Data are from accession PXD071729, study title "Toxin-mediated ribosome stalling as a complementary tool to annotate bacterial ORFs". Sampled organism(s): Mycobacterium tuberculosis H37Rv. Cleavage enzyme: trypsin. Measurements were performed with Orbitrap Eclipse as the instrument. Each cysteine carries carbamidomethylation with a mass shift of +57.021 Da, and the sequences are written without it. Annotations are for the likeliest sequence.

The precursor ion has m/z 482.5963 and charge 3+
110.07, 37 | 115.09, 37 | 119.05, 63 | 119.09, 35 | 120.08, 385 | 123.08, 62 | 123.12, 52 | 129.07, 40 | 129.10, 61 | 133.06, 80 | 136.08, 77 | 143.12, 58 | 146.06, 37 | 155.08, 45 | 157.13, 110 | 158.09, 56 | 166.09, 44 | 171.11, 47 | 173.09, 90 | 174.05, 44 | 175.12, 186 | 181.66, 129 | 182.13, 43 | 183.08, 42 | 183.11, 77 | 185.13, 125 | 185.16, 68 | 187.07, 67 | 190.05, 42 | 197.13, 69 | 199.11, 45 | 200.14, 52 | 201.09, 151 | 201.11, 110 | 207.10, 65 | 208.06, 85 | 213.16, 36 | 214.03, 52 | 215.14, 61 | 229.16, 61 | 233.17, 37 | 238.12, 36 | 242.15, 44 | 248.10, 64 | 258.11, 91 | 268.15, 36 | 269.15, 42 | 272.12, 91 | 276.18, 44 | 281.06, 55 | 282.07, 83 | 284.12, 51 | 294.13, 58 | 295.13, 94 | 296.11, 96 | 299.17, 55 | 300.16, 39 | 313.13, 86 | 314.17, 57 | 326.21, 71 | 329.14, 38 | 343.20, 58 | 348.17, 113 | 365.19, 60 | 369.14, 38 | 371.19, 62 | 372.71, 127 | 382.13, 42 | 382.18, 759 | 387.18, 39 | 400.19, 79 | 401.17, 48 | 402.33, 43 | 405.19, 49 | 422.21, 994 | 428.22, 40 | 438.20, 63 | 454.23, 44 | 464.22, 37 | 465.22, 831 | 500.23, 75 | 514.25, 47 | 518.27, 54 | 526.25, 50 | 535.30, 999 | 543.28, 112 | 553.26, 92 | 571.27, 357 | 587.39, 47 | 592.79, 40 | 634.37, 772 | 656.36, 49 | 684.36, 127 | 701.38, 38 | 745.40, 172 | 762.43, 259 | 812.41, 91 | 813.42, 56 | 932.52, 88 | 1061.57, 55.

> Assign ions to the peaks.
175.12 [y(1)], 365.19 [y(2)], 422.21 [y(3)], 535.30 [y(4)], 268.15 [y(4) 2+], 634.37 [y(5)], 762.43 [y(6)], 1061.57 [y(9)], 185.13 [b(2)], 314.17 [b(3)], 514.25 [b(5)], 571.27 [b(6)], 684.36 [b(7)], 812.41 [b(8)], 158.09 [y(1)-NH3], 348.17 [y(2)-NH3], 405.19 [y(3)-NH3], 518.27 [y(4)-NH3], 745.40 [y(6)-NH3], 553.26 [b(6)-H2O], 157.13 [a(2)], 543.28 [a(6)], 656.36 [a(7)], 143.12 [int. GL-CO], 171.11 [int. GL], 173.09 [int. AE-CO], 183.08 [int. AE-H2O], 185.16 [int. VL-CO], 187.07 [int. EG], 201.09 [int. AE], 213.16 [int. VL], 242.15 [int. LQ], 248.10 [int. GW(kyn)], 258.11 [int. AEG], 272.12 [int. AEA], 299.17 [int. GLQ], 300.16 [int. EGL], 371.19 [int. AEGL], 401.17 [int. AEAE], 428.22 [int. EGLQ]

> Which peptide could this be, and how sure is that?
IAEAEGLQVLGW(kyn)R 90%